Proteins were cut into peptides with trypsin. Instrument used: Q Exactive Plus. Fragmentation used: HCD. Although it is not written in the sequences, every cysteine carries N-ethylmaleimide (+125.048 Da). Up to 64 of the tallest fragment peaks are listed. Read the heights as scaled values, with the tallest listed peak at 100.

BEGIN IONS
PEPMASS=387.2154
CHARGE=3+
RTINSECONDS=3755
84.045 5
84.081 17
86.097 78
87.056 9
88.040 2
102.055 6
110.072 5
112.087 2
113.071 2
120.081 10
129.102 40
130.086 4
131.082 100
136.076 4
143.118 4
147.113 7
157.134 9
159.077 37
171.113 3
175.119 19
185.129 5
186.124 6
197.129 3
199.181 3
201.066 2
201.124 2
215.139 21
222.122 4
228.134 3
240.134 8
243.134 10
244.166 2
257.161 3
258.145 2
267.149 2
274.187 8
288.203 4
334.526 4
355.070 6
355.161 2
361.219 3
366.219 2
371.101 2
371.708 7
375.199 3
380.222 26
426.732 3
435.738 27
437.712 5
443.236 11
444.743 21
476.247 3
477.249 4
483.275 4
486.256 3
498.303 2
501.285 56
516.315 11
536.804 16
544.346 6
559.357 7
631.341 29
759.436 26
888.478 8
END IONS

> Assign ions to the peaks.
84.045 [E-H2O immonium], 84.081 [K-NH3 immonium], 86.097 [L/I immonium], 88.040 [D immonium], 102.055 [E immonium], 112.087 [R-NH3 immonium], 131.082 [a2], 157.134 [int. AL-CO], 159.077 [b2], 175.119 [y1], 185.129 [int. AL], 215.139 [int. LE-CO], 240.134 [int. EK-H2O], 243.134 [int. LE], 244.166 [a3], 257.161 [y2-NH3], 258.145 [int. EK], 274.187 [y2], 334.526 [y8+++], 371.708 [y6-NH3++], 380.222 [y6++], 435.738 [y7-H2O++], 444.743 [y7++], 486.256 [int. LEKD], 498.303 [y4-H2O], 501.285 [y8++], 516.315 [y4], 536.804 [y9++], 631.341 [y5], 759.436 [y6], 888.478 [y7]

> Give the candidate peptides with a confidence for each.
SALEKDELVR
Certainty: 99%
Close rivals: none